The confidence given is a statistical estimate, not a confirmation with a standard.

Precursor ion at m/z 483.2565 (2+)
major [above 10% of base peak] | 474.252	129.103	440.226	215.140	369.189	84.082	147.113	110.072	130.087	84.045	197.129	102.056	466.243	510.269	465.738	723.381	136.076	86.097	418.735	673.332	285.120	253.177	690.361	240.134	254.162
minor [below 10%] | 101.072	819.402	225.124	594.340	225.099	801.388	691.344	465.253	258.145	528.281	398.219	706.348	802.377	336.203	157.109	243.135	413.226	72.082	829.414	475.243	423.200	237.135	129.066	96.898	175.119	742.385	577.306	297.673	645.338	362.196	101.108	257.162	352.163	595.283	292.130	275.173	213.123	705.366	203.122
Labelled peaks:
- 147.113: y1 +K
- 275.173: y2 +Q
- 594.340: y4 +RY
- 297.673: y4 2+
- 723.381: y5 +E
- 362.196: y5 2+
- 418.735: y6 2+ +L
- 243.135: b2 +EL
- 528.281: b4 +ER
- 691.344: b5 +Y
- 819.402: b6 +Q
- 129.103: y1-H2O
- 130.087: y1-NH3
- 257.162: y2-H2O
- 258.145: y2-NH3
- 577.306: y4-NH3
- 705.366: y5-H2O
- 706.348: y5-NH3
- 225.124: b2-H2O
- 510.269: b4-H2O
- 673.332: b5-H2O
- 801.388: b6-H2O
- 802.377: b6-NH3
- 102.056: a1
- 215.140: a2
- 474.252: parent-H2O 2+
- 292.130: int(YQ)
- 84.045: E-H2O immonium
- 84.082: K-NH3 immonium
- 86.097: L/I immonium
- 101.072: Q immonium
- 101.108: K immonium
- 136.076: Y immonium
Best candidate: ELERYQK (prob. 0.99)
Elemental formula: C42H68N12O14
Monoisotopic mass: 964.4978 Da
Precursor error: +0.7 ppm
Cleavages seen: 6 of 6
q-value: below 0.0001
Source protein: Phosphatidylcholine translocator ABCB4 (Abcb4, P21440)
Organism: Mus musculus
Measured neutral mass: 964.498 Da

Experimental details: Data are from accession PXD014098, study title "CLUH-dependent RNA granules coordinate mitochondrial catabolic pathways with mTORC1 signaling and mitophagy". Taxonomy: Mus musculus. The sample: material: primary hepatocytes; genotype: liver-specific Cluh knockout. Proteins were proteolysed with trypsin. The instrument in this experiment was Q Exactive; ions were fragmented by HCD.